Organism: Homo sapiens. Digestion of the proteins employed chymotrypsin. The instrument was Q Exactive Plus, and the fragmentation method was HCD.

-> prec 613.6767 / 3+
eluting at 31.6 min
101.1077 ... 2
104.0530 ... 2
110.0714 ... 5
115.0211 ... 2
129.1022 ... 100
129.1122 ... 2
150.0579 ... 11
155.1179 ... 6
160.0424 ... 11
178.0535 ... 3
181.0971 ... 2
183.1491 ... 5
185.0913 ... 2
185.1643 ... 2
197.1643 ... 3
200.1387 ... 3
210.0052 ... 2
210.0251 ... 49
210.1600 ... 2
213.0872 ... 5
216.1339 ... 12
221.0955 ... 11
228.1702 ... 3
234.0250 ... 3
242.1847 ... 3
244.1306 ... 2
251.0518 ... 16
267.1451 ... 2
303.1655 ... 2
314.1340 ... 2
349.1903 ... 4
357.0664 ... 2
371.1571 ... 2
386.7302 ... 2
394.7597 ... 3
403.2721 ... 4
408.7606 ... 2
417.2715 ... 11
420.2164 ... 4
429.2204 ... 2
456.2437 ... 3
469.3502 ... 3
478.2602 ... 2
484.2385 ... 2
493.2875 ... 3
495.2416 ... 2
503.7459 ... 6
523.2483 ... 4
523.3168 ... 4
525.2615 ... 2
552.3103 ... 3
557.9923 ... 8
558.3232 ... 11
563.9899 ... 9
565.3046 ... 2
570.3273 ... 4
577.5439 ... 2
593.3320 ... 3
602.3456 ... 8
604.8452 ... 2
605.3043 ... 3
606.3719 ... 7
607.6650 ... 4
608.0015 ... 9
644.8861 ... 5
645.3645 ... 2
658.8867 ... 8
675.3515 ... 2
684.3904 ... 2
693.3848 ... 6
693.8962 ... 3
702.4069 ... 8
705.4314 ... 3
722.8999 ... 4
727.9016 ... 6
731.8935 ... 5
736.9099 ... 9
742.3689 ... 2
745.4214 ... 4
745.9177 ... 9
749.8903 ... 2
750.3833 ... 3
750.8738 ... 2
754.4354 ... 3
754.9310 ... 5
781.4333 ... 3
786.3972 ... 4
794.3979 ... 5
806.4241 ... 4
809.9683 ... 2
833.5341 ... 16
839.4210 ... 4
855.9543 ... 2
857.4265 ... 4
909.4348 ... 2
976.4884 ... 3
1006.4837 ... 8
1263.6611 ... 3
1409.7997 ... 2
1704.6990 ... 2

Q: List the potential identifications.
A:
1. KVLKQVHPDTGISSKAM [confident]

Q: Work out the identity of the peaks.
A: 101.11 = a1; 104.05 = imm. M; 110.07 = imm. H; 150.06 = y1; 210.16 = b2-H2O; 221.10 = y2; 228.17 = b2; 303.17 = int. SSK; 314.13 = int. PDT; 349.19 = y3; 371.16 = int. PDTG; 408.76 = b7-NH3++; 417.27 = b7++; 469.35 = b4; 484.24 = int. PDTGI; 493.29 = int. KQVH; 503.75 = y10++; 523.25 = y5; 523.32 = b9++; 593.33 = b11-H2O++; 602.35 = b11++; 607.67 = p-H2O+++; 608.00 = p-NH3+++; 658.89 = b12++; 675.35 = y7-H2O; 693.90 = b13-NH3++; 702.41 = b13++; 736.91 = b14-H2O++; 745.92 = b14++; 749.89 = y14++; 794.40 = y8; 806.42 = y15++; 809.97 = b15++; 833.53 = b7; 855.95 = y16++; 909.43 = y9; 1006.48 = y10

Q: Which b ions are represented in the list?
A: b2, b4, b7, b9, b11, b12, b13, b14 and b15.

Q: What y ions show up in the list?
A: y1, y2, y3, y5, y8, y9, y10, y14, y15 and y16.

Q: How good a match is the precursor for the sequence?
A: Against the calculated m/z of 613.6767, the error is -0.1 ppm.

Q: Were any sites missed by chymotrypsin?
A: The peptide has 1, after L3.